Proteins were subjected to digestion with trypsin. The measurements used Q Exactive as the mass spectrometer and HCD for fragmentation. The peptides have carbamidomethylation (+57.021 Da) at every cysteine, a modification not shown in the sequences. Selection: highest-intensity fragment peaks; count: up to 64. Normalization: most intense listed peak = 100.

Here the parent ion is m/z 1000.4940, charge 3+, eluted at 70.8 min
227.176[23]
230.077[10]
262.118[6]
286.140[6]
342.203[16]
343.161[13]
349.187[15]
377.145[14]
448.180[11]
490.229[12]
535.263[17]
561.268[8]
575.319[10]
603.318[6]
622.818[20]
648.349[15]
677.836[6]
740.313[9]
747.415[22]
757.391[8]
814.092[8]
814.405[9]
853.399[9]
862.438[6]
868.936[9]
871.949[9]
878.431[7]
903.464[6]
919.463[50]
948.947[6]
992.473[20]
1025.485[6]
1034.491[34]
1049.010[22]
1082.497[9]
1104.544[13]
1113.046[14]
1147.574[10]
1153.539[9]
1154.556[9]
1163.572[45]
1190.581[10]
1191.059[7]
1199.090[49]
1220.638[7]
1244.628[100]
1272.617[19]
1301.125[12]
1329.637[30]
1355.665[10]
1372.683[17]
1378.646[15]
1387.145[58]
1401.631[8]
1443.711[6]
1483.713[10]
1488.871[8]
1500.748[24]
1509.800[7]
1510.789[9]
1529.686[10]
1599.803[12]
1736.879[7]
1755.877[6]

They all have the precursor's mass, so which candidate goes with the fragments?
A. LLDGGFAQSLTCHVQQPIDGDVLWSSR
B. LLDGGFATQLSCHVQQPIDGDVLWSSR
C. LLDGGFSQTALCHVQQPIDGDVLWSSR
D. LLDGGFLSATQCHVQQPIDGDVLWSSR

Choice B (LLDGGFATQLSCHVQQPIDGDVLWSSR). b and y ions matched: 29 for A, 33 for B, 28 for C and 28 for D.

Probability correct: 99%
Peak assignments: 227.18 -> b2; 230.08 -> int. DGG; 262.12 -> int. GGF; 286.14 -> int. LDG; 342.20 -> b3; 343.16 -> int. LDGG; 349.19 -> y3; 377.15 -> int. DGGF; 535.26 -> y4; 575.32 -> a6; 603.32 -> b6; 622.82 -> y11^2; 648.35 -> y5; 677.84 -> y12-H2O^2; 747.42 -> y6; 757.39 -> b8-H2O; 814.41 -> b15^2; 862.44 -> y7; 868.94 -> y15^2; 878.43 -> b16^2; 903.46 -> b9; 919.46 -> y8; 948.95 -> y16^2; 992.47 -> y17^2; 1034.49 -> y9; 1049.01 -> y18^2; 1104.54 -> y19-NH3^2; 1113.05 -> y19^2; 1147.57 -> y10; 1154.56 -> y20-H2O^2; 1163.57 -> y20^2; 1190.58 -> y21-NH3^2; 1199.09 -> y21^2; 1244.63 -> y11; 1272.62 -> y22^2; 1301.13 -> y23^2; 1329.64 -> y24^2; 1355.67 -> y12-NH3; 1372.68 -> y12; 1378.65 -> y25-NH3^2; 1387.15 -> y25^2; 1443.71 -> y26^2; 1483.71 -> y13-NH3; 1500.75 -> y13; 1599.80 -> y14; 1736.88 -> y15; 1755.88 -> b16